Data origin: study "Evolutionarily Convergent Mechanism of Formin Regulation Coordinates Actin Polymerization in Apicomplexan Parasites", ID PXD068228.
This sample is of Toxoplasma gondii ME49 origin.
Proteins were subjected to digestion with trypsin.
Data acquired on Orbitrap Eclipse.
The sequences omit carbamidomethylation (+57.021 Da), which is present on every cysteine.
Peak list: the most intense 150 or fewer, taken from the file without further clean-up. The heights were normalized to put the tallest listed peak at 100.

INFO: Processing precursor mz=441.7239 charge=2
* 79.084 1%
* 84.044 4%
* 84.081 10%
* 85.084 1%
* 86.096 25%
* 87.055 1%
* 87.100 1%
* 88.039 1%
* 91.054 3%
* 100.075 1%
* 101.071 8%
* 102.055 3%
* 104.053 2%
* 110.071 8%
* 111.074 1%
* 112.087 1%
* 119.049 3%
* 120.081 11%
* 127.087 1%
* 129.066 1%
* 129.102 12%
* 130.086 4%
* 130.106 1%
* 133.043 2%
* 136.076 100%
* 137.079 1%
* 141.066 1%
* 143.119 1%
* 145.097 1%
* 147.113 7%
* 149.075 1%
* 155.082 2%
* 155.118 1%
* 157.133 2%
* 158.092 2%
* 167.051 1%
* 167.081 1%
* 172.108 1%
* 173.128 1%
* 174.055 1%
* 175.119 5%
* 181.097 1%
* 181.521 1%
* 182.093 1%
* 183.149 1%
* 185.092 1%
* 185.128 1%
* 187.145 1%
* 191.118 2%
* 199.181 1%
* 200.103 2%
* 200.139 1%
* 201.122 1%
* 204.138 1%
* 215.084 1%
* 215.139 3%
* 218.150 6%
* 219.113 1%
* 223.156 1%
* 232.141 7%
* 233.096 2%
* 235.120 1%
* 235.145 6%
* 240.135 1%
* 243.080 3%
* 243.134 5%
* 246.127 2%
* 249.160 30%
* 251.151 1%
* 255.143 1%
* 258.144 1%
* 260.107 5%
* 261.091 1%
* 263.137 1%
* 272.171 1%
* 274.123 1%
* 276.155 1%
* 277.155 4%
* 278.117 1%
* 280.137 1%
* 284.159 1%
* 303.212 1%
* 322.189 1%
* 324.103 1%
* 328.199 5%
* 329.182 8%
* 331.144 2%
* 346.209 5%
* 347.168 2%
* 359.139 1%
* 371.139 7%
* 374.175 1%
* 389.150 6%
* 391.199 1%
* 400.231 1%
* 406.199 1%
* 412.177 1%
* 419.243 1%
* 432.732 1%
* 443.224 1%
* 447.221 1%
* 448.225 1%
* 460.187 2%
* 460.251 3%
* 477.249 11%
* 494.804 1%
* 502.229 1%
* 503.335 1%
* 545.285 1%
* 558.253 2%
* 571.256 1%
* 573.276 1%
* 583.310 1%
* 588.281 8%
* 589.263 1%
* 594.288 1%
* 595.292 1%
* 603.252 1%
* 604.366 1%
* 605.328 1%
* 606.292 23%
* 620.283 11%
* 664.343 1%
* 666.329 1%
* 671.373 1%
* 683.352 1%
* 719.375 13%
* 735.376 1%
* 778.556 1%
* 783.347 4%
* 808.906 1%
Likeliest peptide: YLEMQAK, probability 99%
Mods: none; Monoisotopic mass: 881.4317 Da; Precursor error: +1.8 ppm; Cleavages seen: 6 of 6; Protein: Serine/threonine-protein phosphatase (TGME49_251850, S8GAA8); Precursor neutral mass: 881.433 Da
Peaks accounted for:
136.076: imm Y
249.160: a2
86.096: imm L/I
606.292: y5
719.375: y6
129.102: y1-H2O
477.249: y4
84.081: imm K-NH3
329.182: y3-NH3
588.281: y5-H2O
101.071: imm Q
147.113: y1
371.139: internal EMQ-H2O
389.150: internal EMQ
218.150: y2
346.209: y3
260.107: internal MQ
328.199: y3-H2O
243.134: internal LE
84.044: imm E-H2O
130.086: y1-NH3
277.155: b2
243.080: internal EM-H2O
102.055: imm E
215.139: internal LE-CO
104.053: imm M
233.096: internal EM-CO
331.144: internal MQA
460.187: internal EMQA
200.103: internal QA
200.139: y2-H2O
374.175: internal LEM
201.122: y2-NH3
87.100: imm L/I iso1
137.079: imm Y iso1
130.106: y1-H2O iso1
261.091: internal EM
406.199: b3
172.108: internal QA-CO
589.263: y5-NH3
85.084: imm K-NH3 iso1